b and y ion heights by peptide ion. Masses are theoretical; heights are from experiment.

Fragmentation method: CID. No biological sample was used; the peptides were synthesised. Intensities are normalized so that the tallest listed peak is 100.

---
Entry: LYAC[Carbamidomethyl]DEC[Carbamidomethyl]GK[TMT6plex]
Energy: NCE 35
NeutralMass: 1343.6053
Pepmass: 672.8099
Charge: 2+
msms:
  277.15: 14  # b(2)
  348.19: 7  # b(3)
  361.69: 2  # y(4)^2+
  376.28: 42  # y(1)
  419.20: 4  # y(5)^2+
  433.30: 66  # y(2)
  499.22: 33  # y(6)^2+
  508.22: 9  # b(4)
  534.74: 100  # y(7)^2+
  593.33: 93  # y(3)
  616.27: 34  # y(8)^2+
  623.25: 32  # b(5)
  722.37: 38  # y(4)
  752.29: 11  # b(6)
  837.40: 49  # y(5)
  912.32: 16  # b(7)
  969.34: 7  # b(8)
  997.43: 35  # y(6)
  1068.47: 29  # y(7)
  1231.53: 1  # y(8)

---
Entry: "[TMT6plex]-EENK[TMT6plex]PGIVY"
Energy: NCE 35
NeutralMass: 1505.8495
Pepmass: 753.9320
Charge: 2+
msms:
  359.21: 6  # b(1)
  480.28: 18  # b(4)^2+
  488.26: 8  # b(2)
  528.81: 3  # b(5)^2+
  548.31: 7  # y(5)
  557.32: 32  # b(6)^2+
  602.30: 5  # b(3)
  613.86: 97  # b(7)^2+
  663.40: 100  # b(8)^2+
  905.57: 4  # y(6)
  959.56: 17  # b(4)
  1019.61: 8  # y(7)
  1148.65: 6  # y(8)
  1226.71: 2  # b(7)

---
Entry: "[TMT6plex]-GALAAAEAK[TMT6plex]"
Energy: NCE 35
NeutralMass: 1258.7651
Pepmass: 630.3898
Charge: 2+
msms:
  287.19: 18  # b(1)
  324.20: 1  # y(4)^2+
  358.23: 47  # b(2)
  376.28: 44  # y(1)
  447.31: 100  # y(2)
  471.31: 71  # b(3)
  487.30: 3  # y(8)^2+
  542.35: 87  # b(4)
  576.36: 45  # y(3)
  613.39: 70  # b(5)
  647.39: 66  # y(4)
  684.42: 41  # b(6)
  718.43: 79  # y(5)
  789.47: 76  # y(6)
  813.47: 80  # b(7)
  884.50: 31  # b(8)
  902.55: 47  # y(7)
  973.59: 13  # y(8)

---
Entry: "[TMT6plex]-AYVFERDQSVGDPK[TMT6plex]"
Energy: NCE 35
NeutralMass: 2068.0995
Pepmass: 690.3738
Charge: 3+
msms:
  301.21: 1  # b(1)
  376.28: 2  # y(1)
  464.27: 2  # b(2)
  473.33: 48  # y(2)
  498.28: 1  # b(6)^2+
  555.79: 6  # b(7)^2+
  563.34: 2  # b(3)
  615.84: 2  # y(9)^2+
  619.82: 1  # b(8)^2+
  645.38: 2  # y(4)
  663.34: 2  # b(9)^2+
  710.41: 1  # b(4)
  712.87: 2  # b(10)^2+
  741.38: 2  # b(11)^2+
  753.89: 1  # y(11)^2+
  798.90: 100  # b(12)^2+
  839.45: 3  # b(5)
  884.96: 2  # y(13)^2+